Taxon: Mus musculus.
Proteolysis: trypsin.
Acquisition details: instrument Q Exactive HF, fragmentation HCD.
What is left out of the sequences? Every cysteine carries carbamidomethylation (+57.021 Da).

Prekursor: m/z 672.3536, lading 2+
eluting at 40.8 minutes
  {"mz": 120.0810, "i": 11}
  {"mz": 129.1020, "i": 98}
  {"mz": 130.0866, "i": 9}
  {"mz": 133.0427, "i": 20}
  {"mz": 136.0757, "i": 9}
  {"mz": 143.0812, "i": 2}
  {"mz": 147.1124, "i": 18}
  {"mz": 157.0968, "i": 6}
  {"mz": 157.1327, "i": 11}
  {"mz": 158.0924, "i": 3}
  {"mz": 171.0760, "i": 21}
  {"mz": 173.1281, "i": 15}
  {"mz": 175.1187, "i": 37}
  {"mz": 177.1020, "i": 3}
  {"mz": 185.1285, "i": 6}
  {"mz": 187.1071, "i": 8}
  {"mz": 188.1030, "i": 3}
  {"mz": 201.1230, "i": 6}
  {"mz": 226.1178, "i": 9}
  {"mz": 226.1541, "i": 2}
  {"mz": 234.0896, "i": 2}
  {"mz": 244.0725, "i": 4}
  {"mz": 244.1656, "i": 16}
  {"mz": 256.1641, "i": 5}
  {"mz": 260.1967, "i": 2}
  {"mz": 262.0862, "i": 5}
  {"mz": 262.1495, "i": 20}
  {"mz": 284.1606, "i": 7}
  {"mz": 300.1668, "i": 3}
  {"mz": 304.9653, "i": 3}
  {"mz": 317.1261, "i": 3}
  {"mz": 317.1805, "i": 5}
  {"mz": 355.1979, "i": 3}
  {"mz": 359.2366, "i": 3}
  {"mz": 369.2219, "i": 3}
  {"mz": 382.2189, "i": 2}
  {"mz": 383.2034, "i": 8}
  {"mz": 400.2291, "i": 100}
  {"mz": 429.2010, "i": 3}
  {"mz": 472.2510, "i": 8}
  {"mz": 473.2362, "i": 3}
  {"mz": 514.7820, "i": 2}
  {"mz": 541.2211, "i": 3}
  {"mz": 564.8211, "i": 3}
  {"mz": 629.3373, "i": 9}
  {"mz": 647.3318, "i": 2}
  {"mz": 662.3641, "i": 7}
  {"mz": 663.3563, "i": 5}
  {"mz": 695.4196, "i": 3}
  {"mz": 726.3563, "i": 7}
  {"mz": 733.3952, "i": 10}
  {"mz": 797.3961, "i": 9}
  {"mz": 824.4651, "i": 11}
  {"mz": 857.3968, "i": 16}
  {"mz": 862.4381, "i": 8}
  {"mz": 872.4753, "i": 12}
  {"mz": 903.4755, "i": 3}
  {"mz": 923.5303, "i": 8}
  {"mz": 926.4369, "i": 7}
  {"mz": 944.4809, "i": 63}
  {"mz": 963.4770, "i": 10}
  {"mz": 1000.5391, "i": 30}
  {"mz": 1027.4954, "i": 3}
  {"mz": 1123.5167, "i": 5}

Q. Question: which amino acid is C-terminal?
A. Arginine (R).

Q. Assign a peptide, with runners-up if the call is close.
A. SIDRPFIDPQR, 99%

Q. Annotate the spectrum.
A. 175.1187 y1 +R; 400.2291 y3 +PQ; 514.7820 y8(2+); 201.1230 b2 +SI; 472.2510 b4 +DR; 944.4809 b8; 158.0924 y1-NH3; 382.2189 y3-H2O; 383.2034 y3-NH3; 173.1281 a2; 663.3563 parent-H2O(2+); 473.2362 int PFID; 120.0810 imm F

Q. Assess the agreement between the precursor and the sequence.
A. Error -5.0 ppm vs. calculated m/z 672.3570.

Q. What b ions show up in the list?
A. b2, b4 and b8.

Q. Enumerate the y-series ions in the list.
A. y1, y3 and y8.